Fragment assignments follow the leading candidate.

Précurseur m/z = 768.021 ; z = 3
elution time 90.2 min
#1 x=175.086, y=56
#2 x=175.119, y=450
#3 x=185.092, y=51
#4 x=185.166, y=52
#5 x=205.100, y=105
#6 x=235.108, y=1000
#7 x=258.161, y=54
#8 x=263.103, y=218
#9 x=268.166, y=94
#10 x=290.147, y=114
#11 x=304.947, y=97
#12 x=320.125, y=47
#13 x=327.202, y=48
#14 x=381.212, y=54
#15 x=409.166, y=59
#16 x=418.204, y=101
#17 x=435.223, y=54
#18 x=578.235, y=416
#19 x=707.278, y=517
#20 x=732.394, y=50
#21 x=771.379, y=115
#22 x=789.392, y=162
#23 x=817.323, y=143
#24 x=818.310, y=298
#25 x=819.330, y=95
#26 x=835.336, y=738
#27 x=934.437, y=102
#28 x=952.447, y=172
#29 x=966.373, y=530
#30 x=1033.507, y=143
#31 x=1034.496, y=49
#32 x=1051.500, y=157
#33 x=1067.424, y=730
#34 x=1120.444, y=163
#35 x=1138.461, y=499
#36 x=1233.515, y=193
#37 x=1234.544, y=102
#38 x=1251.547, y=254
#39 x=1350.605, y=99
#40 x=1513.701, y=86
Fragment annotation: y1 (175.12) | int PS (185.09) | a2 (235.11) | b2 (263.10) | y2 (290.15) | b3 (320.13) | y6-18^2 (409.17) | y3 (418.20) | int TAYV (435.22) | y4 (578.24) | y5 (707.28) | y6-18 (817.32) | y6-17 (818.31) | y6 (835.34) | b9-18 (934.44) | b9 (952.45) | y7 (966.37) | b10-18 (1033.51) | b10 (1051.50) | y8 (1067.42) | y9-18 (1120.44) | y9 (1138.46) | y10 (1251.55) | y11 (1350.61)
Top hit: DFGPSLTAYVLATMQEC[Carbamidomethyl]QDR
How sure: 99%
Intensity explained: 83%
Backbone bonds with an ion: 13 of 19
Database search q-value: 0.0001

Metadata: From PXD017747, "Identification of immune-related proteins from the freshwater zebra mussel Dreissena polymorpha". The biological source of the sample is Dreissena polymorpha. Proteins were digested with trypsin. Spectra were acquired on Q Exactive HF.